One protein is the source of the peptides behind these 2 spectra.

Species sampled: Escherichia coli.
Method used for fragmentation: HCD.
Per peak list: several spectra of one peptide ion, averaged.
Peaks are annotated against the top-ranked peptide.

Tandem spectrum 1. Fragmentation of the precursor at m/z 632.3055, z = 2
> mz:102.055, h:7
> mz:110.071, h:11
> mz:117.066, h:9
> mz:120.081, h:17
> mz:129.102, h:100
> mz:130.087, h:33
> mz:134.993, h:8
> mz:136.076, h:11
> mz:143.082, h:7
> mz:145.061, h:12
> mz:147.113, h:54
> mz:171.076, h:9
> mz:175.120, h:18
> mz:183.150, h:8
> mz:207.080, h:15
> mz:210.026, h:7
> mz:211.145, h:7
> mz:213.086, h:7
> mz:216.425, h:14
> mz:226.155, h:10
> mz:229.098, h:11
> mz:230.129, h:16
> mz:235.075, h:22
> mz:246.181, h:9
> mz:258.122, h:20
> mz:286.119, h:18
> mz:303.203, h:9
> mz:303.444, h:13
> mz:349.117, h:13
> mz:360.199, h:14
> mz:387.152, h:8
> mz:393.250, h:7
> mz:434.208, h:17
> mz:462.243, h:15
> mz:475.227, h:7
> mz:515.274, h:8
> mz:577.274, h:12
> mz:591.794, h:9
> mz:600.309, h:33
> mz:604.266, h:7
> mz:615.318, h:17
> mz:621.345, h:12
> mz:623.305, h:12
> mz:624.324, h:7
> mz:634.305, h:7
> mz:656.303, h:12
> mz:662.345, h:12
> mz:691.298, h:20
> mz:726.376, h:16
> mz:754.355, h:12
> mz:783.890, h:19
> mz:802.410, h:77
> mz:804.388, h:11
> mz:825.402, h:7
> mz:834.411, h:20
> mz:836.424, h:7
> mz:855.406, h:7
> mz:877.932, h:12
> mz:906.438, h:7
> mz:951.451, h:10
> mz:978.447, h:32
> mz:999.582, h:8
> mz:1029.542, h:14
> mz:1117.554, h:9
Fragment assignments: 147.113 y1, 462.243 y3, 577.274 y4, 802.410 y6, 1029.542 y9, 515.274 y9++, 235.075 b2, 349.117 b4, 129.102 y1-H2O, 130.087 y1-NH3, 171.076 b2-CH4SO, 207.080 a2, 600.309 parent-CH4SO++, 623.305 parent-H2O++, 656.303 int(PKDWE), 102.055 imm(E)
Proposed sequence: M(ox)SGGLPKDWEK [99%]

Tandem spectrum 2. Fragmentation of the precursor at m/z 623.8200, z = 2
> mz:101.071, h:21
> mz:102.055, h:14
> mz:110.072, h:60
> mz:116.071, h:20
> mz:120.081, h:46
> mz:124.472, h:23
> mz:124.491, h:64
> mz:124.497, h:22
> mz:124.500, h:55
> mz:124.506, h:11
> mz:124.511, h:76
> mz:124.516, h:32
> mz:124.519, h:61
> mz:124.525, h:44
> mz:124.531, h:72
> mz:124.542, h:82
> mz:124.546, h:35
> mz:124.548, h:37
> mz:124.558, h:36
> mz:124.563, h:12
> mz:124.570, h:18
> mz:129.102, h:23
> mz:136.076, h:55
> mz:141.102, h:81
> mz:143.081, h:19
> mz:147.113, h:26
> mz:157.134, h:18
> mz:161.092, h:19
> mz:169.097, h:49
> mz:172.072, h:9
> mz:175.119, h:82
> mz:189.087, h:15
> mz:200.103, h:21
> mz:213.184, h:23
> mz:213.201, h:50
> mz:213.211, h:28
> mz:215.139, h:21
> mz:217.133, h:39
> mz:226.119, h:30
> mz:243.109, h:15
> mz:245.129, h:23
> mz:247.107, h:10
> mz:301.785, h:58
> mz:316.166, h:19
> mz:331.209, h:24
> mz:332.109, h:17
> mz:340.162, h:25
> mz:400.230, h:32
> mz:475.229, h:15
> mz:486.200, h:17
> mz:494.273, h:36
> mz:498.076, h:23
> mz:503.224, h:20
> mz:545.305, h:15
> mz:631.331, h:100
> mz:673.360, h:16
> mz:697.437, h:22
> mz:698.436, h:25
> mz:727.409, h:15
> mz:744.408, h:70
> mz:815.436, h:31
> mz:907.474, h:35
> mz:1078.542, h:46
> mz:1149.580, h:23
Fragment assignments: 175.119 y1, 331.209 y3, 494.273 y4, 631.331 y5, 316.166 y5++, 744.408 y6, 907.474 y7, 1078.542 y9, 1149.580 y10, 169.097 b2, 226.119 b3, 340.162 b4, 503.224 b5, 486.200 b5-NH3, 141.102 a2, 475.229 a5, 243.109 int(AGN), 110.072 imm(H), 136.076 imm(Y)
Proposed sequence: PAGNYIHYGVR [99%]

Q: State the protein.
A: Transketolase 2 (tktB, P33570).

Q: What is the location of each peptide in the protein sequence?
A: MSGGLPKDWEK (328-338), PAGNYIHYGVR (399-409).

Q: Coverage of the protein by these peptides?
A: In residues: 22 of 667, or 3%.